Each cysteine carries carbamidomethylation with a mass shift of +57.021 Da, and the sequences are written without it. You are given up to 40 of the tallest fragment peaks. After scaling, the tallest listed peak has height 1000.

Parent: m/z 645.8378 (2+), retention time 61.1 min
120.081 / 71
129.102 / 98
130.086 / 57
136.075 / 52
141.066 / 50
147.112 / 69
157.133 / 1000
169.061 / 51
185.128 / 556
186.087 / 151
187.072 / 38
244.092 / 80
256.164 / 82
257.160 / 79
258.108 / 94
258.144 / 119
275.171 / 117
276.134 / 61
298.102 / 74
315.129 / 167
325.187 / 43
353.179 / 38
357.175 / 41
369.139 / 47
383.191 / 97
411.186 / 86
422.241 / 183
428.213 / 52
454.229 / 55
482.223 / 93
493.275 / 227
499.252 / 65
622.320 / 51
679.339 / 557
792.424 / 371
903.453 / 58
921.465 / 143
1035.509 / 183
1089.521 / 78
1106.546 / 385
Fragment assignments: F immonium 120.08, y1-H2O 129.10, y1-NH3 130.09, y1 147.11, a2 157.13, int. GE-H2O 169.06, b2 185.13, int. AN 186.09, int. GE 187.07, int. NE 244.09, b3 256.16, y2-H2O 257.16, int. GEA 258.11, y2-NH3 258.14, y2 275.17, int. FQ 276.13, int. ANE 315.13, b4-NH3 353.18, int. NEL 357.18, y3 422.24, int. IANE 428.21, b5-NH3 482.22, y4 493.28, b5 499.25, y5 622.32, y6 679.34, y7 792.42, y8-H2O 903.45, y8 921.47, y9 1035.51, y10-NH3 1089.52, y10 1106.55
Interpretation: AIANELGEAFQK - confident, 99%
Chemical formula: C57H91N15O19
Theoretical neutral mass: 1289.6616 Da
Explained intensity: 91%
Neutral mass: 1289.661 Da
Residues whose order the peaks leave open: A1-I2

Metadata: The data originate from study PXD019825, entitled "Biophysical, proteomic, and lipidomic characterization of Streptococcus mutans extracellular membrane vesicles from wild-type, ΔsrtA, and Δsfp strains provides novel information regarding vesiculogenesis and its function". Species: Streptococcus mutans serotype C. Conditions of this sample: material: cytoplasmic membrane; medium: Terleckyj defined medium; genotype: srtA deletion. The digest was prepared with trypsin. Analysis was carried out on Q Exactive HF.